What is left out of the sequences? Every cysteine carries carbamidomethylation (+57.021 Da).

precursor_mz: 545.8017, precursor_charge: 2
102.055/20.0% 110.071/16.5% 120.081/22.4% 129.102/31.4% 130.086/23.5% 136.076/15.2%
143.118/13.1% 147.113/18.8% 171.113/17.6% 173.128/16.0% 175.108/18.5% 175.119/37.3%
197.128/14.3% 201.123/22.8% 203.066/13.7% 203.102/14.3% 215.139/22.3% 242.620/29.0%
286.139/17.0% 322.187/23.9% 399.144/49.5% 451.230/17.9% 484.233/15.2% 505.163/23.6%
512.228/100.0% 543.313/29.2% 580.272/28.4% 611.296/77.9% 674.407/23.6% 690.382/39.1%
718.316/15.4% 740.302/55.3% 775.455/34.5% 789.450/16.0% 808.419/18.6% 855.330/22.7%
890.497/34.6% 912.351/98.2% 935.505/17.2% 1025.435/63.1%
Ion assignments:
imm E	102.055
y1-H2O	129.102
y1-NH3	130.086
y1	147.113
b2	203.066
y6	674.407
y7	775.455
Top candidate: SDLTAETLIK 0.90
Chemical formula: C47H83N11O18 | Intensity explained: 14% | Bond coverage: 4 of 9 | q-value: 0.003

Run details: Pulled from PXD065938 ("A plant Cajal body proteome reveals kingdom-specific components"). The biological material was derived from Nicotiana benthamiana. Recorded for this sample: material: leaf nuclear fractions and isolated Cajal bodies; extract: fluorescence-activated sorted nuclei and particles, crosslink reversed; method: label-free, Orbitrap Exploris 480, top20 HCD; pooled peak list. Enzyme: trypsin. Charge deconvolution was applied to those fragments whose charge was readable.